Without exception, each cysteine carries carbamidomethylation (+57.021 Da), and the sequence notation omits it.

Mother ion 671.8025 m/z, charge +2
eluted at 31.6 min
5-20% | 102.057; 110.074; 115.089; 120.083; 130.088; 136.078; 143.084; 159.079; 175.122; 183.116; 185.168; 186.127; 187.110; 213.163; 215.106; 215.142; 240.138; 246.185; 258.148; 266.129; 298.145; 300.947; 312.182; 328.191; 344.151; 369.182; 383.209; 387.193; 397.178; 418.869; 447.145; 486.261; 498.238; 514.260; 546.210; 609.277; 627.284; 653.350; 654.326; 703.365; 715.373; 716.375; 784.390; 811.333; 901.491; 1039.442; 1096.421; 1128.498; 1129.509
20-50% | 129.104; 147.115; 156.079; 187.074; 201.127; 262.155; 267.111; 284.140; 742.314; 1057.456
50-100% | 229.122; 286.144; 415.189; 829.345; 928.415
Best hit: ADVEVSDEDVQH, probability 0.99
Theoretical neutral mass: 1341.5685 Da
Mass error: +16.4 ppm
Matched intensity: 65%
Backbone bonds with an ion: 10 of 11
Specificity: one end was not made by the enzyme
Labelled peaks: y7 (829.345), b4 (415.189), b3 (286.144), y8 (928.415), int(VE) (229.122), int(VE-28) (201.127), y9 (1057.456), y1 (156.079), y6 (742.314), y2 (284.140), y2-17 (267.111), b2 (187.074), y5 (627.284), y2-18 (266.129), imm H (110.074), int(DVE) (344.151), y3 (383.209), a3 (258.148), b4-18 (397.178), a4 (387.193), y9-18 (1039.442), y4 (498.238), b5 (514.260), int(VS) (187.110), int(SDED) (447.145), int(DV) (215.106), int(VEV) (328.191), a5 (486.261), imm E (102.057), y5-18 (609.277), y7-18 (811.333), a2 (159.079)

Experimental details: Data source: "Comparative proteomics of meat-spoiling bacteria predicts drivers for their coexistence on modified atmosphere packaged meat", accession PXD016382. Experimental condition: material: bacterial cells; medium: meat simulation medium; time: exponential growth phase. The peptides result from digestion with trypsin. MS instrument: Q Exactive HF-X | fragmentation: HCD.